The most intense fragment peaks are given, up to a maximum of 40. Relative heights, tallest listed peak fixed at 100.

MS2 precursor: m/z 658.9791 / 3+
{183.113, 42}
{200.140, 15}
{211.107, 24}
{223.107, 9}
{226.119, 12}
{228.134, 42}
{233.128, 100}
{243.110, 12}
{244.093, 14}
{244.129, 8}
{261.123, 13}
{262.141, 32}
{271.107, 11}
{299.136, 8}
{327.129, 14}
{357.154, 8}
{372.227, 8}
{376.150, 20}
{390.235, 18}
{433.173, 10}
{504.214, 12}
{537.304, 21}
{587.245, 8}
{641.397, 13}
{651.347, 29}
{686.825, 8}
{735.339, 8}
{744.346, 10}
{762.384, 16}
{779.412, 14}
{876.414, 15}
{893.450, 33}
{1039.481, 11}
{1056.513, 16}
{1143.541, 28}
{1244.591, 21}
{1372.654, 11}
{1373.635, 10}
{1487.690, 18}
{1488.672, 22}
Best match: INPYN(deam)GATSYNQNFKDK
Confidence: secure
Alternatives: none close
Molecular formula: C87H127N23O30
Monoisotopic mass: 1973.9119 Da
Precursor error: +1.8 ppm
Intensity explained: 78%
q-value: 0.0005
Neutral mass: 1973.915 Da
Order taken from the database: I1-N2, P3-Y4, G6-A7, D16-K17
Identified fragments:
a2 200.14
b2-NH3 211.11
b2 228.13
internal PY-CO 233.13
internal NQ 243.11
internal N(deam)GA 244.09
y2-H2O 244.13
internal PY 261.12
y2 262.14
internal NQN 357.15
y3-H2O 372.23
internal PYN(deam) 376.15
y3 390.24
internal PYN(deam)G 433.17
y4 537.30
y5 651.35
y12++ 686.83
y13-H2O++ 735.34
y13++ 744.35
y6-NH3 762.38
y6 779.41
y7-NH3 876.41
y7 893.45
y8-NH3 1039.48
y8 1056.51
y9 1143.54
y10 1244.59
y12 1372.65
y13 1487.69

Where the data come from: Enzymatic digestion was performed using trypsin. Instrument and fragmentation method: Q Exactive, HCD.